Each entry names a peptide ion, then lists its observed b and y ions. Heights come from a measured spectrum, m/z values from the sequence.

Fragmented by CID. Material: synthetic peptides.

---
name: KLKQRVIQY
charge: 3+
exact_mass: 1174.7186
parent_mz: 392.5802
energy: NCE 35
mz_values: [182.081, 185.644, 242.186, 249.674, 310.140, 327.724, 339.700, 370.281, 423.224, 433.800, 467.777, 497.830, 498.340, 522.292, 524.319, 654.441, 753.509, 806.452, 866.593]
intensity_values: [31, 1, 1, 1, 2, 3, 1, 2, 1, 15, 1, 100, 52, 1, 10, 1, 1, 1, 1]
ion: ["y1", "b3²⁺", "b2", "b4²⁺", "y2", "b5²⁺", "y5²⁺", "b3", "y3", "b7²⁺", "y7²⁺", "b8²⁺", "b4", "y4", "y8²⁺", "b5", "b6", "y6", "b7"]

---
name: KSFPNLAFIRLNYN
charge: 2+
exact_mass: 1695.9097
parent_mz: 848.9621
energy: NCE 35
mz_values: [296.124, 363.203, 410.167, 453.248, 460.255, 470.256, 523.251, 562.317, 574.298, 587.840, 619.338, 644.382, 667.864, 679.352, 687.382, 701.404, 741.399, 758.420, 782.935, 784.915, 792.436, 905.488, 939.505, 1010.542, 1018.572, 1123.626, 1174.673, 1237.669, 1287.757, 1334.722, 1401.800, 1481.790, 1564.863, 1568.822]
intensity_values: [4, 9, 2, 1, 1, 1, 3, 1, 3, 11, 2, 7, 25, 38, 11, 19, 40, 15, 53, 9, 36, 10, 58, 66, 18, 17, 9, 12, 6, 100, 2, 14, 1, 22]
ion: ["y2", "b3", "y3", "b8²⁺", "b4", "y7²⁺", "y4", "y9²⁺", "b5", "b10²⁺", "y10²⁺", "b11²⁺", "y11²⁺", "y5", "b6", "b12²⁺", "y12²⁺", "b7", "b13²⁺", "y13²⁺", "y6", "b8", "y7", "y8", "b9", "y9", "b10", "y10", "b11", "y11", "b12", "y12", "b13", "y13"]

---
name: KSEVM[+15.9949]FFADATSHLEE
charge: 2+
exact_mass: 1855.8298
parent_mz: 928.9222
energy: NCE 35
mz_values: [277.103, 345.177, 390.187, 444.245, 451.199, 527.246, 536.244, 560.251, 591.281, 614.278, 622.287, 707.303, 715.326, 734.332, 738.349, 786.363, 790.874, 821.359, 855.396, 864.875, 885.417, 901.390, 956.455, 972.427, 1071.482, 1119.495, 1142.519, 1243.566, 1266.564, 1330.598, 1413.599, 1467.657, 1512.667, 1580.741, 1641.710, 1728.742]
intensity_values: [2, 2, 2, 4, 2, 12, 9, 2, 5, 10, 6, 7, 15, 32, 10, 25, 47, 10, 100, 29, 14, 32, 11, 15, 24, 15, 7, 12, 20, 22, 6, 5, 4, 13, 1, 4]
ion: ["y2", "b3", "y3", "b4", "y8²⁺", "y4", "b9²⁺", "y10²⁺", "b5", "y5", "b11²⁺", "y12²⁺", "y6", "b13²⁺", "b6", "y7", "b14²⁺", "y14²⁺", "b15²⁺", "y15²⁺", "b7", "y8", "b8", "y9", "b9", "y10", "b10", "b11", "y11", "b12", "y12", "b13", "y13", "b14", "y14", "y15"]

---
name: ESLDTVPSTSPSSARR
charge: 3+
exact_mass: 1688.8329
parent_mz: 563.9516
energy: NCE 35
mz_values: [175.119, 217.082, 245.148, 330.166, 331.220, 337.191, 380.707, 402.257, 431.230, 445.193, 474.746, 489.289, 523.273, 546.241, 572.807, 576.321, 623.331, 645.309, 673.374, 680.844, 737.386, 742.362, 758.368, 760.406, 780.902, 829.394, 861.454, 930.441, 948.486, 1017.474, 1045.538, 1114.526, 1359.627, 1360.682]
intensity_values: [1, 1, 1, 16, 5, 1, 1, 1, 1, 1, 1, 1, 100, 8, 21, 1, 17, 2, 2, 17, 10, 1, 1, 1, 1, 1, 1, 1, 1, 1, 1, 1, 1, 1]
ion: ["y1", "b2", "y4²⁺", "b3", "y2", "y6²⁺", "y7²⁺", "y3", "y8²⁺", "b4", "y9²⁺", "y4", "y10²⁺", "b5", "y11²⁺", "y5", "y12²⁺", "b6", "y6", "y13²⁺", "y14²⁺", "b7", "b15²⁺", "y7", "y15²⁺", "b8", "y8", "b9", "y9", "b10", "y10", "b11", "b14", "y13"]

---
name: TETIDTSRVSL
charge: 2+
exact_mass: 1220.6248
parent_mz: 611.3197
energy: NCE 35
mz_values: [219.134, 231.098, 318.202, 332.145, 389.209, 445.229, 452.722, 474.303, 496.275, 502.256, 545.772, 560.256, 561.336, 661.304, 662.383, 748.336, 777.410, 890.494, 904.437, 991.542, 1003.505, 1090.537, 1120.584]
intensity_values: [37, 30, 13, 19, 1, 14, 15, 16, 24, 30, 87, 15, 28, 7, 30, 4, 73, 27, 34, 70, 100, 7, 1]
ion: ["y2", "b2", "y3", "b3", "y7²⁺", "b4", "b8²⁺", "y4", "y9²⁺", "b9²⁺", "b10²⁺", "b5", "y5", "b6", "y6", "b7", "y7", "y8", "b8", "y9", "b9", "b10", "y10"]

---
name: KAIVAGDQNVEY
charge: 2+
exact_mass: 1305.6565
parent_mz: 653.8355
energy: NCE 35
mz_values: [200.139, 311.124, 313.223, 328.192, 392.222, 410.192, 412.292, 449.243, 483.329, 498.777, 524.235, 540.350, 563.299, 767.321, 783.436, 824.342, 895.379, 897.479, 994.448, 996.547, 1107.532, 1125.590, 1178.569]
intensity_values: [1, 13, 7, 1, 1, 4, 19, 3, 15, 24, 5, 16, 100, 4, 5, 11, 18, 9, 13, 93, 4, 25, 8]
ion: ["b2", "y2", "b3", "b7²⁺", "b8²⁺", "y3", "b4", "b9²⁺", "b5", "b10²⁺", "y4", "b6", "b11²⁺", "y6", "b8", "y7", "y8", "b9", "y9", "b10", "y10", "b11", "y11"]

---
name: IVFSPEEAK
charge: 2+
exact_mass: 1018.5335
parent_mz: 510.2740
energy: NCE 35
mz_values: [147.113, 213.160, 218.150, 287.148, 347.193, 360.228, 404.198, 447.260, 453.732, 476.235, 544.313, 573.288, 660.320, 673.356, 802.398, 807.388, 873.435, 906.457]
intensity_values: [1, 25, 1, 1, 1, 4, 4, 3, 1, 1, 1, 6, 13, 1, 1, 100, 1, 2]
ion: ["y1", "b2", "y2", "y5²⁺", "y3", "b3", "y7²⁺", "b4", "y8²⁺", "y4", "b5", "y5", "y6", "b6", "b7", "y7", "b8", "y8"]

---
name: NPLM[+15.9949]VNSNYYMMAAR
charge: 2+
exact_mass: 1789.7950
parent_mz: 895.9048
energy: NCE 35
mz_values: [317.193, 325.187, 448.234, 453.204, 472.222, 510.225, 571.291, 610.763, 660.297, 685.334, 742.337, 790.357, 838.883, 905.401, 1019.444, 1049.472, 1106.476, 1220.519, 1319.587, 1343.576, 1466.623, 1474.616, 1545.653, 1579.707, 1616.691]
intensity_values: [1, 15, 10, 5, 26, 3, 6, 6, 3, 18, 26, 4, 100, 5, 12, 15, 14, 27, 15, 6, 14, 4, 4, 3, 6]
ion: ["y3", "b3", "y4", "y7²⁺", "b4", "y8²⁺", "b5", "y10²⁺", "y11²⁺", "b6", "y6", "y13²⁺", "y14²⁺", "y7", "y8", "b9", "y9", "y10", "y11", "b11", "y12", "b12", "b13", "y13", "b14"]

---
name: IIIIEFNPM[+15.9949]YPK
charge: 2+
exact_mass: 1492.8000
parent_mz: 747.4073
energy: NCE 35
mz_values: [227.175, 244.166, 340.259, 407.229, 453.344, 456.718, 521.239, 554.264, 577.781, 582.386, 634.323, 651.317, 690.865, 729.455, 765.360, 843.497, 912.428, 940.550, 1041.471, 1087.586, 1154.555, 1250.649, 1267.639, 1347.702, 1380.723]
intensity_values: [14, 15, 25, 14, 13, 1, 1, 9, 3, 24, 49, 100, 2, 32, 60, 36, 88, 2, 79, 11, 49, 33, 28, 1, 1]
ion: ["b2", "y2", "b3", "y3", "b4", "y7²⁺", "y8²⁺", "y4", "y9²⁺", "b5", "y10²⁺", "y5", "y11²⁺", "b6", "y6", "b7", "y7", "b8", "y8", "b9", "y9", "b10", "y10", "b11", "y11"]

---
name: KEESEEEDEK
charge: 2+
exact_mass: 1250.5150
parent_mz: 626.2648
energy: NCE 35
mz_values: [258.145, 276.155, 474.219, 603.262, 732.305, 778.310, 861.347, 865.342, 976.374, 994.385, 1105.417, 1123.427]
intensity_values: [36, 11, 33, 44, 33, 19, 9, 28, 100, 45, 18, 34]
ion: ["b2", "y2", "b4", "b5", "b6", "y6", "b7", "y7", "b8", "y8", "b9", "y9"]

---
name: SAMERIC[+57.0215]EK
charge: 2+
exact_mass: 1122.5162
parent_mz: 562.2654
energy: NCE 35
mz_values: [159.076, 275.139, 276.155, 288.134, 290.117, 353.189, 417.711, 419.159, 424.691, 436.186, 483.231, 489.213, 518.749, 549.270, 575.261, 688.345, 705.371, 834.414, 848.375, 965.454, 977.418, 1036.491]
intensity_values: [1, 6, 12, 1, 9, 6, 7, 10, 4, 31, 100, 6, 35, 17, 32, 43, 43, 29, 60, 35, 84, 1]
ion: ["b2", "y4²⁺", "y2", "b5²⁺", "b3", "y5²⁺", "y6²⁺", "b4", "b7²⁺", "y3", "y7²⁺", "b8²⁺", "y8²⁺", "y4", "b5", "b6", "y5", "y6", "b7", "y7", "b8", "y8"]

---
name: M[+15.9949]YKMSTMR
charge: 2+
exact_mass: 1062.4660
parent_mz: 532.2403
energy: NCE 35
mz_values: [175.119, 306.159, 311.106, 313.143, 329.140, 377.191, 407.207, 439.201, 445.184, 458.723, 494.239, 570.241, 625.280, 657.273, 753.375, 758.321, 889.362, 916.438]
intensity_values: [8, 2, 17, 4, 1, 22, 6, 10, 4, 11, 50, 9, 100, 5, 50, 3, 11, 10]
ion: ["y1", "y2", "b2", "y5²⁺", "b5²⁺", "y6²⁺", "y3", "b3", "b7²⁺", "y7²⁺", "y4", "b4", "y5", "b5", "y6", "b6", "b7", "y7"]

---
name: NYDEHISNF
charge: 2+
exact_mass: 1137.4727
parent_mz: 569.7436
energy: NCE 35
mz_values: [166.086, 278.114, 280.129, 309.156, 330.125, 367.161, 386.667, 393.140, 430.183, 431.190, 480.245, 487.204, 512.722, 522.183, 617.304, 659.242, 746.347, 772.326, 859.358, 861.374, 973.401, 1024.437]
intensity_values: [6, 29, 16, 1, 1, 10, 1, 4, 1, 1, 8, 26, 18, 4, 7, 8, 10, 22, 29, 100, 29, 2]
ion: ["y1", "b2", "y2", "y5²⁺", "b5²⁺", "y3", "b6²⁺", "b3", "b7²⁺", "y7²⁺", "y4", "b8²⁺", "y8²⁺", "b4", "y5", "b5", "y6", "b6", "b7", "y7", "b8", "y8"]